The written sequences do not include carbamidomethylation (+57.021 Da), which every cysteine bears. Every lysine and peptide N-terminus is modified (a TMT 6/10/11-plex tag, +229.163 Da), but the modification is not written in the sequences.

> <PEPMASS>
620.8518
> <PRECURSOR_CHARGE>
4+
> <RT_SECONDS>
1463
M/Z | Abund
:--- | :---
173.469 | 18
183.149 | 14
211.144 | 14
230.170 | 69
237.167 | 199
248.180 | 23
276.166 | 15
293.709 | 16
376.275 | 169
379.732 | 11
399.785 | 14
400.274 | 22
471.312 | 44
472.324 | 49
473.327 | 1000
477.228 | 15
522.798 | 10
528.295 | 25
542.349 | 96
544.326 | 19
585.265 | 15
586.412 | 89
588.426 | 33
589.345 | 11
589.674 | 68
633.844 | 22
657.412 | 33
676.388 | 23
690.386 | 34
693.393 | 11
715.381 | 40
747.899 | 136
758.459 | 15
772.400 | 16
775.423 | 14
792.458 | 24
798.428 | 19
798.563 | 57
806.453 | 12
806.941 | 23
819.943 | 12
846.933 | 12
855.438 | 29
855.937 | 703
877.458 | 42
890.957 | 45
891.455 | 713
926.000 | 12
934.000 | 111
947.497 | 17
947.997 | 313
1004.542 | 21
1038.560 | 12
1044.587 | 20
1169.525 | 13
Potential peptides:
- GIAAPMERPNIDTDAIIPK, 99%
Chemical formula: C104[13C]8H188N26[15N]2O32S
Calculated monoisotopic mass: 2479.3874 Da
Error: -3.8 ppm
Explained intensity: 81%
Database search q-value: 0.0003
Protein: 3-isopropylmalate dehydratase (CTHT_0030240, G0S3Q4)
Organism: Chaetomium thermophilum
Neutral mass: 2479.378 Da
Residues the ladder does not order: G1-I2, P5-R8, P9-N10
Ions assigned: {"473.327": "y2", "891.455": "b15²⁺", "855.937": "b14²⁺", "947.997": "b16²⁺", "237.167": "y2²⁺", "376.275": "y1", "747.899": "b12²⁺", "542.349": "b4", "586.412": "y3", "230.170": "whole tag", "471.312": "b3", "690.386": "b11²⁺", "528.295": "b8²⁺", "400.274": "b2", "633.844": "b10²⁺", "1004.542": "b17²⁺", "798.428": "b13²⁺", "293.709": "y3²⁺", "183.149": "int IP-CO", "211.144": "int IP", "1038.560": "b8-NH3", "846.933": "b14-H2O²⁺"}

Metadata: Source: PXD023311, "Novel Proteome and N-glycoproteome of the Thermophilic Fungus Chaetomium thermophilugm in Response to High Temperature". The sample comes from Thermochaetoides thermophila. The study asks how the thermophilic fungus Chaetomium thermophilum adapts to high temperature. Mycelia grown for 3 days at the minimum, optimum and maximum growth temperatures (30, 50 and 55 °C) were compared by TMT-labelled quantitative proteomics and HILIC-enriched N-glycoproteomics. The sample: strain: CGMCC 3.17990; material: mycelium; medium: CCM medium; time: 3 days growth; temperature: 30, 50 and 55 °C mixed in one TMT set; fraction: 6. Digest: trypsin. For these measurements the instrument was Q Exactive Plus and fragmentation was done by HCD.